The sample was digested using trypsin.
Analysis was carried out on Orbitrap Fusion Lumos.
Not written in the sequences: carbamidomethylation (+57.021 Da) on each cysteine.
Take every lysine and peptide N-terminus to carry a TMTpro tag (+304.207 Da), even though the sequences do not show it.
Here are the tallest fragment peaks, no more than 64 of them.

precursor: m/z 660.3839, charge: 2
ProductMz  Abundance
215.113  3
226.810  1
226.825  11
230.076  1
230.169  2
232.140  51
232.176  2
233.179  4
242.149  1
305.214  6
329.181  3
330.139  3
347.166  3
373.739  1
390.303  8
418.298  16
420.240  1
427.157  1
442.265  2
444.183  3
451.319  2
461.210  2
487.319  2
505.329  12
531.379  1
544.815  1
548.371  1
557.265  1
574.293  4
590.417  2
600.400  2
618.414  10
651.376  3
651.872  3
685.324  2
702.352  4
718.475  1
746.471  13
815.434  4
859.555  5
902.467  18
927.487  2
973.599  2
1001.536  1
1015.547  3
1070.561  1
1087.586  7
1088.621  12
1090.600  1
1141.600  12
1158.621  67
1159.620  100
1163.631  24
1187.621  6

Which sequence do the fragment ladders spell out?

In neutral form, the 2+ precursor at m/z 660.3839 has a mass of 1318.753 Da.

y ladder (C-terminus first), start = water + proton (19.018):
y2 232.140: +213.122 = possibly G + R, or N + V (order not shown)
y3 347.166: +115.026 = D
y4 461.210: +114.044 = N
y5 574.293: +113.083 = L/I
y6 702.352: +128.059 = Q
y7 815.434: +113.082 = L/I
y8 902.467: +87.033 = S
Between the last y ion and the whole peptide (MH+): 417.29 = L/I with the terminal +304.21

In the b series, reading runs from the N-terminus and begins at a proton (1.007):
b1 418.298: +417.291 = L/I with the terminal +304.21
b2 505.329: +87.031 = S
b3 618.414: +113.085 = L/I
b4 746.471: +128.057 = Q
b5 859.555: +113.084 = L/I
b6 973.599: +114.044 = N
b7 1088.621: +115.022 = D
Delta mass, final b ion to full peptide (MH+ minus water): 213.13 = possibly G + R, or N + V (order not shown)

Combined: LSLQLND<213.122>. These steps give only the mass of each gap. L stands for leucine or isoleucine, which have the same mass.

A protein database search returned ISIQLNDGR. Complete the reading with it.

The gap of 213.122 is GR, calculated 213.123.
The whole peptide comes to 1318.753 Da, against 1318.753 measured.

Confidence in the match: very high, 99%
Interpreted peaks: 232.140 is y2, 347.166 is y3, 461.210 is y4, 574.293 is y5, 702.352 is y6, 815.434 is y7, 902.467 is y8, 418.298 is b1, 505.329 is b2, 618.414 is b3, 746.471 is b4, 859.555 is b5, 973.599 is b6, 1088.621 is b7, 215.113 is y2-NH3, 330.139 is y3-NH3, 444.183 is y4-NH3, 557.265 is y5-NH3, 685.324 is y6-NH3, 487.319 is b2-H2O, 600.400 is b3-H2O, 390.303 is a1, 590.417 is a3, 718.475 is a4, 651.376 is p-H2O++, 651.872 is p-NH3++, 230.076 is ND internal, 242.149 is IQ internal, 329.181 is SIQ internal, 442.265 is SIQL internal, 305.214 is tag ion